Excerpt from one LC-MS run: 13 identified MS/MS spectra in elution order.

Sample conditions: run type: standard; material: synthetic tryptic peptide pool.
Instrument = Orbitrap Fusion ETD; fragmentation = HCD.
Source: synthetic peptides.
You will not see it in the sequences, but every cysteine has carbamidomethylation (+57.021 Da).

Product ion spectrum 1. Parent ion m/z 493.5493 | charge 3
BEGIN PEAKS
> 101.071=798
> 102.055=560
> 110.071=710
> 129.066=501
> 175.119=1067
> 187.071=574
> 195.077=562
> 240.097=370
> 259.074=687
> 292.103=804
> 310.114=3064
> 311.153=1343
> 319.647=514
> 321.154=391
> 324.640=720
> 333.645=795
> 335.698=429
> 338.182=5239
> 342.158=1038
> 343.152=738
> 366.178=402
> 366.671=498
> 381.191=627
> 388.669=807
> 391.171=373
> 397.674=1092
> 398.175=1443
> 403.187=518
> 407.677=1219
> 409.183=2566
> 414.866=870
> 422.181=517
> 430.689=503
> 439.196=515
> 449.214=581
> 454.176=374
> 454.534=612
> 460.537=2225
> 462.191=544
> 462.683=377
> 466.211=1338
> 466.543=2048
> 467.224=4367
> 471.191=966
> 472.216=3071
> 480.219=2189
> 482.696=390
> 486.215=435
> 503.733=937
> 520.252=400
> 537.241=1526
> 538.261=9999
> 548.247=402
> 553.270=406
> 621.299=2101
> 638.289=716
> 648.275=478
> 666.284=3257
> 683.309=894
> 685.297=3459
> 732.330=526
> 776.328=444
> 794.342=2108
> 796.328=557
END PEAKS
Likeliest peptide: GDHVAGEQM[Oxidation]AEYR - almost certain
Fragment assignments: immonium Q (101.071); immonium E (102.055); immonium H (110.071); int. AG (129.066); y1 (175.119); int. GE (187.071); b3-18 (292.103); b3 (310.114); y5-64^2+ (311.153); y2-17 (321.154); b7-18^2+ (324.640); b7^2+ (333.645); y2 (338.182); y5^2+ (343.152); a4 (381.191); b8-18^2+ (388.669); b4-18 (391.171); b8^2+ (397.674); y6-18^2+ (398.175); b4 (409.183); y3-18 (449.214); b9-17^2+ (462.683); y3 (467.224); b9^2+ (471.191); parent-64^3+ (472.216); b5 (480.219); y4-18 (520.252); b6 (537.241); y4 (538.261); y5-64 (621.299); a7 (638.289); b7-18 (648.275); b7 (666.284); y5 (685.297); b8-18 (776.328); b8 (794.342); y6-17 (796.328)

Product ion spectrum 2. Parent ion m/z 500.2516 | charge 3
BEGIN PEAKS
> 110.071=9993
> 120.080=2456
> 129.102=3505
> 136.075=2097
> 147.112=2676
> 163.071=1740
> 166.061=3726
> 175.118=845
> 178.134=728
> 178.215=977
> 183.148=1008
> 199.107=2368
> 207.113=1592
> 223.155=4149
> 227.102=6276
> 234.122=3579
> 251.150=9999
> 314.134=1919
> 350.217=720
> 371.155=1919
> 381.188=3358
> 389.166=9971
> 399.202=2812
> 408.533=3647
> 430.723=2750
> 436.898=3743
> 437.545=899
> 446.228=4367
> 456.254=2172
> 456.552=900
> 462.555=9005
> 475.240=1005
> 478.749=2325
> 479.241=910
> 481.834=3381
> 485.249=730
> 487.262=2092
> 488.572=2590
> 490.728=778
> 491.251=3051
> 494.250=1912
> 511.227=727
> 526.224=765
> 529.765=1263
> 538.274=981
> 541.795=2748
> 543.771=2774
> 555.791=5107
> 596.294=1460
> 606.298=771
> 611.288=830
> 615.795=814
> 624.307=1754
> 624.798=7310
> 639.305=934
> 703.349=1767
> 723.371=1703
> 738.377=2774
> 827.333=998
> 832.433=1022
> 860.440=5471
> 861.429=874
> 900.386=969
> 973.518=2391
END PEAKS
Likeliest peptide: LHGSAASHVLHPESG - almost certain
Fragment assignments: immonium H (110.071); y2 (163.071); int. PE-28 (199.107); a2 (223.155); int. PE (227.102); b2 (251.150); int. PES (314.134); int. HVL (350.217); y4-18 (371.155); b8^2+ (381.188); y4 (389.166); b9^2+ (430.723); y14^3+ (462.555); b10^2+ (487.262); parent-18^3+ (494.250); y5 (526.224); y11-18^2+ (543.771); b11^2+ (555.791); y12^2+ (596.294); b7-18 (606.298); y13-18^2+ (615.795); b7 (624.307); y13^2+ (624.798); y6 (639.305); b14-18^2+ (703.349); y7 (738.377); a9 (832.433); b9 (860.440); b9 isotope (861.429); b10 (973.518)

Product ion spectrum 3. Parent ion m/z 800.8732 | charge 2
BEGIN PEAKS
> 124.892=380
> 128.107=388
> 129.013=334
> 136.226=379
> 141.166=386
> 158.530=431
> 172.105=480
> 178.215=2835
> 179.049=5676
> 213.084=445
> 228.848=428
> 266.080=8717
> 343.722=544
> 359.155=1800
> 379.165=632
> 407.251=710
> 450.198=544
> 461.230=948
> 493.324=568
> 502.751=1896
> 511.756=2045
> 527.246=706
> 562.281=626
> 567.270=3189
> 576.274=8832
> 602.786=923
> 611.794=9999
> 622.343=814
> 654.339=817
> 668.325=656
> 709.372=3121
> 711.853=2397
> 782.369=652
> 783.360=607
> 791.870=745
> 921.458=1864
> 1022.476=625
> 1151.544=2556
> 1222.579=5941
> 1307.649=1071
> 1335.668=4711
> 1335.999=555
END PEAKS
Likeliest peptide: RHLSQSPDTEALSC - almost certain
Fragment assignments: y1 (179.049); int. PD (213.084); y2 (266.080); y3 (379.165); b3 (407.251); y4 (450.198); b8^2+ (461.230); b9-18^2+ (502.751); b9^2+ (511.756); b10-18^2+ (567.270); b10^2+ (576.274); b11-18^2+ (602.786); b11^2+ (611.794); b5 (622.343); b6 (709.372); b13^2+ (711.853); parent-18^2+ (791.870); b8 (921.458); b10 (1151.544); b11 (1222.579); b12 (1335.668)

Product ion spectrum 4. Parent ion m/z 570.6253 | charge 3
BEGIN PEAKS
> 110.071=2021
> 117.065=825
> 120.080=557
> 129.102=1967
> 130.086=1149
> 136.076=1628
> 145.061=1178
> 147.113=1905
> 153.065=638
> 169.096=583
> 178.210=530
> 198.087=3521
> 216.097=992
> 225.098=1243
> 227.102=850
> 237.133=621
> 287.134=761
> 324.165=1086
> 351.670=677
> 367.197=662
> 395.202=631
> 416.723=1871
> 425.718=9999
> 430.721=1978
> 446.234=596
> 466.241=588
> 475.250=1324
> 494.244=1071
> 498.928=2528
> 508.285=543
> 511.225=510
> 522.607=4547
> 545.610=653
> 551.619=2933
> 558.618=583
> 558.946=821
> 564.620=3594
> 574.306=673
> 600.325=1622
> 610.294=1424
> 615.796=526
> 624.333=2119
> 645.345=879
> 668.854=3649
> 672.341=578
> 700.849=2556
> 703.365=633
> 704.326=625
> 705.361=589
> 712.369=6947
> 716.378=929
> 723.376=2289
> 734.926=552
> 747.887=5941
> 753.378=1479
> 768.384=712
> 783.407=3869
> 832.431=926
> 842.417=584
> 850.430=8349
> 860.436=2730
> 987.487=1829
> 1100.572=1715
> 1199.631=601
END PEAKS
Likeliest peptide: GSAASHVLHPESGLGYK - almost certain
Fragment assignments: immonium H (110.071); a2 (117.065); y1-18 (129.102); y1-17 (130.086); immonium Y (136.076); b2 (145.061); y1 (147.113); b3-18 (198.087); b3 (216.097); int. SH (225.098); int. PE (227.102); int. HV (237.133); b4 (287.134); int. SHV (324.165); y3 (367.197); int. ASHV (395.202); y8^2+ (425.718); b9^2+ (430.721); y9^2+ (494.244); y14^3+ (498.928); b6 (511.225); y15^3+ (522.607); y16^3+ (551.619); parent-18^3+ (564.620); y11^2+ (600.325); b7 (610.294); b13^2+ (615.796); y6 (624.333); y12^2+ (668.854); b14^2+ (672.341); b15^2+ (700.849); y13-18^2+ (703.365); b8-18 (705.361); y13^2+ (712.369); b8 (723.376); y14^2+ (747.887); y7 (753.378); y15^2+ (783.407); a9 (832.431); y8 (850.430); b9 (860.436); y9 (987.487); y10 (1100.572); y11 (1199.631)

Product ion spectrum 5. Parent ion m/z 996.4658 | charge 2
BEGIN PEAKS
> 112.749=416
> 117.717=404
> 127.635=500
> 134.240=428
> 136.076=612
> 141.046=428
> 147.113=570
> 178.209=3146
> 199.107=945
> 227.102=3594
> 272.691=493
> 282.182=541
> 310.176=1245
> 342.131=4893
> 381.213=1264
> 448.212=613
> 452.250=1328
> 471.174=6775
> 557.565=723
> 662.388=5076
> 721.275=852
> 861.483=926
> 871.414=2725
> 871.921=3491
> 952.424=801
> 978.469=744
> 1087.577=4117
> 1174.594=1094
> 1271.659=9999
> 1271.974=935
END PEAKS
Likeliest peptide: YSPEDEPSPEAQPIAAYK - almost certain
Fragment assignments: immonium Y (136.076); y1 (147.113); int. PE-28 (199.107); int. PE (227.102); int. PIA (282.182); y2 (310.176); int. PED (342.131); y3 (381.213); y4 (452.250); int. PEDE (471.174); y6 (662.388); y8 (861.483); y16^2+ (871.414); y16^2+ isotope (871.921); y10 (1087.577); y12 (1271.659)

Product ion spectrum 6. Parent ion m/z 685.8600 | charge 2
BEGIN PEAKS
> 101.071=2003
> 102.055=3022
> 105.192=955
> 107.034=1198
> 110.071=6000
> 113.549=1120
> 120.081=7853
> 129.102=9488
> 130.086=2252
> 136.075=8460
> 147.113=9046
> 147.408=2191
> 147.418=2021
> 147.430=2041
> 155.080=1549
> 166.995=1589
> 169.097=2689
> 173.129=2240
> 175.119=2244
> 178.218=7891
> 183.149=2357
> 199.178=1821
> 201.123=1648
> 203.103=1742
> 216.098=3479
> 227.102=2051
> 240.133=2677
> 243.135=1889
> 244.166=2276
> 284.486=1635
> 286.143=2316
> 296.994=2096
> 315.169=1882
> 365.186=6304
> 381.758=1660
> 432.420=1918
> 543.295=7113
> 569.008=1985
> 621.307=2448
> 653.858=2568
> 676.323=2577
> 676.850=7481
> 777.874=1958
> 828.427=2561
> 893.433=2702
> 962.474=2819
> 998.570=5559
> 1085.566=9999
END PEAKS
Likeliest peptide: DGLSGLNVHIAM[Oxidation]K - almost certain
Fragment assignments: immonium H (110.071); y1-18 (129.102); y1-17 (130.086); y1 (147.113); b3 (286.143); int. GLSG (315.169); y3 (365.186); b6 (543.295); parent-64^2+ (653.858); parent-18^2+ (676.850); y7 (828.427); b9 (893.433); y9 (998.570); y10 (1085.566)

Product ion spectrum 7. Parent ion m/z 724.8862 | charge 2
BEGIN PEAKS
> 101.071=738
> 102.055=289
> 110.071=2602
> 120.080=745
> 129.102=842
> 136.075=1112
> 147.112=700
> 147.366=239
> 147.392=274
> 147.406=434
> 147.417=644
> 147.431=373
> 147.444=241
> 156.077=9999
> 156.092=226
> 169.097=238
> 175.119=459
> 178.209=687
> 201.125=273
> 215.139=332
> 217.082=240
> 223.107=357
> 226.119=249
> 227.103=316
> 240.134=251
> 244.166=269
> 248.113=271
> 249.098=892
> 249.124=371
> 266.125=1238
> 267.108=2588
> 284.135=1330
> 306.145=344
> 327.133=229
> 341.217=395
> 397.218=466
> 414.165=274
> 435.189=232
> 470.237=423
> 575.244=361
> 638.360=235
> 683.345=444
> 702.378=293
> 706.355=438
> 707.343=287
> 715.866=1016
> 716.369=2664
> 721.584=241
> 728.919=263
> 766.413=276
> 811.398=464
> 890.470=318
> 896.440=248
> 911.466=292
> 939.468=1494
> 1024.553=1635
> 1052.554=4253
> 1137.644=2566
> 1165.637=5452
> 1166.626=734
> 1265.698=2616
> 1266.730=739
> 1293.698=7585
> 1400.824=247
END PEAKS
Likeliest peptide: SYYLRGAGALLQH - almost certain
Fragment assignments: immonium Q (101.071); immonium H (110.071); immonium Y (136.075); y1 (156.077); a2 (223.107); y2-18 (266.125); y2-17 (267.108); y2 (284.135); int. YY (327.133); y3 (397.218); b3 (414.165); b9^2+ (470.237); y6 (638.360); b5 (683.345); parent-17^2+ (716.369); y8 (766.413); b7 (811.398); a9 (911.466); b9 (939.468); a10 (1024.553); b10 (1052.554); a11 (1137.644); b11 (1165.637); b11 isotope (1166.626); a12 (1265.698); b12 (1293.698)

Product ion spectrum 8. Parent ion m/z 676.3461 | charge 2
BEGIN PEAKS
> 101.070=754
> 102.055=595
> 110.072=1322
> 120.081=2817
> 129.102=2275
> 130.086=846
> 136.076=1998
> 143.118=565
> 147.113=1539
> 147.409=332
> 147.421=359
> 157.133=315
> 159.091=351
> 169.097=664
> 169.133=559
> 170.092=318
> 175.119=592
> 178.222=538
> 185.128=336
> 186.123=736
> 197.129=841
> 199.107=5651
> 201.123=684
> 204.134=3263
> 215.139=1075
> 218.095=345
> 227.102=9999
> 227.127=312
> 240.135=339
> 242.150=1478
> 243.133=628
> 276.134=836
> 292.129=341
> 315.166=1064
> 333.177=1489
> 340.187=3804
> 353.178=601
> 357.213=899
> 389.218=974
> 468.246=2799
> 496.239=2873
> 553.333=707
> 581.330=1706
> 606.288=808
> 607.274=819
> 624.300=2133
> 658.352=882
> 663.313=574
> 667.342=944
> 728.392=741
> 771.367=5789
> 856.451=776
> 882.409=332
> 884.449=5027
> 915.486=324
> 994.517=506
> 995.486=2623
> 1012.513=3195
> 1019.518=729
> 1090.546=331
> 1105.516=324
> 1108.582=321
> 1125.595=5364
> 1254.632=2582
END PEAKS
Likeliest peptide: PELQLFQYEGK - almost certain
Fragment assignments: immonium Q (101.070); immonium E (102.055); immonium F (120.081); y1-18 (129.102); y1-17 (130.086); immonium Y (136.076); y1 (147.113); y2-18 (186.123); a2 (199.107); y2 (204.134); int. EL-28 (215.139); b2 (227.102); int. LQ (242.150); int. EL (243.133); int. FQ (276.134); int. QY (292.129); y3-18 (315.166); y3 (333.177); b3 (340.187); int. QLF (389.218); b4 (468.246); y4 (496.239); a5 (553.333); b5 (581.330); y5-18 (606.288); y5-17 (607.274); y5 (624.300); parent-18^2+ (667.342); b6 (728.392); y6 (771.367); b7 (856.451); y7 (884.449); y8-17 (995.486); y8 (1012.513); b8 (1019.518); y9 (1125.595); y10 (1254.632)

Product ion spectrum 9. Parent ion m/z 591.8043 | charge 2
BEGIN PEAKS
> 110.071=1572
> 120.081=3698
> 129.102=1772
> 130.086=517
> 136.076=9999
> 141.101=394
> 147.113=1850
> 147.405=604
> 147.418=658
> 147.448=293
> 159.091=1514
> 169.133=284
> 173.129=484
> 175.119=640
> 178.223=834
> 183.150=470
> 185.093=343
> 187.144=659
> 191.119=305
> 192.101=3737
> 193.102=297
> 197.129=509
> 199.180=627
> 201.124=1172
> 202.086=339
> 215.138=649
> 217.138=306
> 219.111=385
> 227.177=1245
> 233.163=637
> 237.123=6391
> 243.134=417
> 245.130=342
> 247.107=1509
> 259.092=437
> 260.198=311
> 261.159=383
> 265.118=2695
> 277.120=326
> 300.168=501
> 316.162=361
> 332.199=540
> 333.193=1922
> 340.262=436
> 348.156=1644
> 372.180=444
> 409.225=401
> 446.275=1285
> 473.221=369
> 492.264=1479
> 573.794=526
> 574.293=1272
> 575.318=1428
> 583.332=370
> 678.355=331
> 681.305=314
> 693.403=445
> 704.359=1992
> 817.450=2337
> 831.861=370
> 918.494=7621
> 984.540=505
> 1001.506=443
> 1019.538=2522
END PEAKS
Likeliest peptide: YTTLEELWK - almost certain
Fragment assignments: y1-18 (129.102); y1-17 (130.086); immonium Y (136.076); y1 (147.113); immonium W (159.091); int. TL-28 (187.144); int. TL-18 (197.129); int. TL (215.138); a2 (237.123); int. LE (243.134); b2-18 (247.107); int. EE (259.092); b2 (265.118); int. LW (300.168); y2-17 (316.162); y2 (333.193); b3-18 (348.156); int. LEE (372.180); y6^2+ (409.225); y3 (446.275); int. TLEE (473.221); y4 (575.318); y5 (704.359); y6 (817.450); y7 (918.494); y8 (1019.538)

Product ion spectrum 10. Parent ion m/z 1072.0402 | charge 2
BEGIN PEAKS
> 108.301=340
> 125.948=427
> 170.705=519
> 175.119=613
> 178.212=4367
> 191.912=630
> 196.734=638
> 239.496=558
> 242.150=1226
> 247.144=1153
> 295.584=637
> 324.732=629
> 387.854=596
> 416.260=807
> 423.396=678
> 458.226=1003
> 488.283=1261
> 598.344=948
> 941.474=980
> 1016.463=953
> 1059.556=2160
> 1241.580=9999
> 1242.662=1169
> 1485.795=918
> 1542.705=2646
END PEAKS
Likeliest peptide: FVIQISDVPQSSEDIYFR - highly likely
Fragment assignments: y1 (175.119); int. IQ (242.150); b2 (247.144); b4 (488.283); y8 (1016.463); y10 (1241.580); y13 (1542.705)

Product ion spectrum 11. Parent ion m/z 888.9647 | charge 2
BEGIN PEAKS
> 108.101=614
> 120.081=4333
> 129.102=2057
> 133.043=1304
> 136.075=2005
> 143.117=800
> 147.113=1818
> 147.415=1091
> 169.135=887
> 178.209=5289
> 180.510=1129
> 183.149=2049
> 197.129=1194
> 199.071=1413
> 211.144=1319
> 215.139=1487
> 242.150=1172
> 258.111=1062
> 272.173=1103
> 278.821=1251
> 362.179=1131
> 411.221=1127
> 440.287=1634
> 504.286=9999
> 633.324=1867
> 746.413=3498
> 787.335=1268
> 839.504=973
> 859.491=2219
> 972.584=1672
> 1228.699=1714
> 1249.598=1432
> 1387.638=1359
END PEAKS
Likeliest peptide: DTAGGFQQLLLEPM[Oxidation]LK - highly likely
Fragment assignments: immonium F (120.081); y1-18 (129.102); y1 (147.113); b2-18 (199.071); int. QL (242.150); y4-64 (440.287); y4 (504.286); y5 (633.324); y6 (746.413); b8-18 (787.335); y7 (859.491); y8 (972.584); y10 (1228.699)

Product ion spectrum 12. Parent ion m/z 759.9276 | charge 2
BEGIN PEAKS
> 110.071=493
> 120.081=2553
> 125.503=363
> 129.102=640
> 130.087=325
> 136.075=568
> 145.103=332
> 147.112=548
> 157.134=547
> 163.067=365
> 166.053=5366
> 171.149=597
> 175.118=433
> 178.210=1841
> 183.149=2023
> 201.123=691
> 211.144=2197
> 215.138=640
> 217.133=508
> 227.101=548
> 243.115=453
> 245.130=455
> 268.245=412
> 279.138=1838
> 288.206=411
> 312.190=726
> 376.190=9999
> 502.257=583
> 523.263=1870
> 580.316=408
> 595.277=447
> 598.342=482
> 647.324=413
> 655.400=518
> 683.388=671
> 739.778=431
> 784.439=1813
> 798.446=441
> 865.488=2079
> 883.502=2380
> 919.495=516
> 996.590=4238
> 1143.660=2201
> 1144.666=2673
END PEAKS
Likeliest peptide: VVSLFHTVIFPLM[Oxidation] - highly likely
Fragment assignments: immonium H (110.071); immonium F (120.081); y1 (166.053); a2 (171.149); int. PL-28 (183.149); int. SL (201.123); int. PL (211.144); y2-64 (215.138); int. FP-28 (217.133); int. FP (245.130); y2 (279.138); y3-64 (312.190); y3 (376.190); y4 (523.263); a6 (655.400); b6 (683.388); b7 (784.439); b8-18 (865.488); b8 (883.502); b9 (996.590); b10 (1143.660); b10 isotope (1144.666)

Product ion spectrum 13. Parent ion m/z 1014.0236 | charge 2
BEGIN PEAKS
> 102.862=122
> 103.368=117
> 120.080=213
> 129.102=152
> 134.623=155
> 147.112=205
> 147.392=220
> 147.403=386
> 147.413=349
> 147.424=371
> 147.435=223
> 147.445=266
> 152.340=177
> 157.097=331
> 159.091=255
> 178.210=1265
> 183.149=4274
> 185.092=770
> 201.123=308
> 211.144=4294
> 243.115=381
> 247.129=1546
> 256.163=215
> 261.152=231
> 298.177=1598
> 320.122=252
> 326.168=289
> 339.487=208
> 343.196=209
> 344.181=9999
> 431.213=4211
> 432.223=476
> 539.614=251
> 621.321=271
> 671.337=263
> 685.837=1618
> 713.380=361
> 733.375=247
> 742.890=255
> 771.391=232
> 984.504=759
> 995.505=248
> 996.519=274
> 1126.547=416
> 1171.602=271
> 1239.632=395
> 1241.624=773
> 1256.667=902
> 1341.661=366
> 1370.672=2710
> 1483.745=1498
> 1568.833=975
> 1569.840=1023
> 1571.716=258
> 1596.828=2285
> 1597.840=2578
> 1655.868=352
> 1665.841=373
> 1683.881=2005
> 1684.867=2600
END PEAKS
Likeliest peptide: AALSDAELGRWAELLSPLD - almost certain
Fragment assignments: int. SP-28 (157.097); immonium W (159.091); int. PL-28 (183.149); int. SP (185.092); int. LS (201.123); int. PL (211.144); y2 (247.129); b3 (256.163); int. LSP (298.177); y3-18 (326.168); b4 (343.196); y3 (344.181); y4 (431.213); y4 isotope (432.223); b12^2+ (621.321); b13^2+ (685.837); b14-18^2+ (733.375); b8 (771.391); b10 (984.504); y11-17 (1239.632); b12 (1241.624); y11 (1256.667); b13 (1370.672); b14 (1483.745); a15 (1568.833); y14 (1569.840); b15 (1596.828); b15 isotope (1597.840); a16 (1655.868); b16-18 (1665.841); b16 (1683.881); y15 (1684.867)